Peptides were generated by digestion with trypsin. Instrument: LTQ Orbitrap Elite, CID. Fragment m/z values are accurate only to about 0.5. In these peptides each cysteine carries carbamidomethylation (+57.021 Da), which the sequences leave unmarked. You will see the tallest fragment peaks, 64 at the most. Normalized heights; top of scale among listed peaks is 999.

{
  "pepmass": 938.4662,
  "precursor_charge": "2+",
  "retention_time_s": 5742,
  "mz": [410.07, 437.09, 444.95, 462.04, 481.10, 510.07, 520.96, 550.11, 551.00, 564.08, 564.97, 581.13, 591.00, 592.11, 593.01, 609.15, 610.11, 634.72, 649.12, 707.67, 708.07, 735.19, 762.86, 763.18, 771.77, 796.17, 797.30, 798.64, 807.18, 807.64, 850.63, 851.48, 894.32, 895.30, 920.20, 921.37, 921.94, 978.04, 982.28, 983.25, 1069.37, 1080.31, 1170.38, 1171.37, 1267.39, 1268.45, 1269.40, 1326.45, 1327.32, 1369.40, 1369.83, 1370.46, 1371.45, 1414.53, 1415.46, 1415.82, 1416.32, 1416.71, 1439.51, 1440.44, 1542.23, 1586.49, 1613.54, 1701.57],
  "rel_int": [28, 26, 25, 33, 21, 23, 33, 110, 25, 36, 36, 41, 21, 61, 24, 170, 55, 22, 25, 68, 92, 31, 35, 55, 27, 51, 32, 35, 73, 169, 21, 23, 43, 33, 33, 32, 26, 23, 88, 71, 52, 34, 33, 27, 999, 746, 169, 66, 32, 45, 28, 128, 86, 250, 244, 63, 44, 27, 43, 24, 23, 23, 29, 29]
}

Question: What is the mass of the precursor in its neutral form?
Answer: Result 1874.918 Da; calc: (m/z − 1.00728) × 2.

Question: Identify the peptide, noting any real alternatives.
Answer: {"YVAQFPTSGEFVLFDR": "99%"}

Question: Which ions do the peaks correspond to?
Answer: 437.09 y3; 444.95 b4-NH3; 462.04 b4; 550.11 y4; 551.00 y4 isotope; 581.13 a5; 592.11 b5-NH3; 593.01 b5-NH3 isotope; 609.15 b5; 610.11 b5 isotope; 649.12 y5; 708.07 y12^2+; 771.77 y13^2+; 796.17 y6; 797.30 y6 isotope; 807.18 b7; 807.64 y14^2+; 894.32 b8; 982.28 y8; 1069.37 y9; 1080.31 b10; 1170.38 y10; 1171.37 y10 isotope; 1267.39 y11; 1268.45 y11 isotope; 1326.45 b12; 1327.32 b12 isotope; 1414.53 y12; 1415.46 y12 isotope; 1439.51 b13; 1440.44 b13 isotope; 1586.49 b14; 1613.54 y14; 1701.57 b15

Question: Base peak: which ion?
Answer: That peak, m/z 1267.39, is y11: the last 11 residues (PTSGEFVLFDR), charge 1+.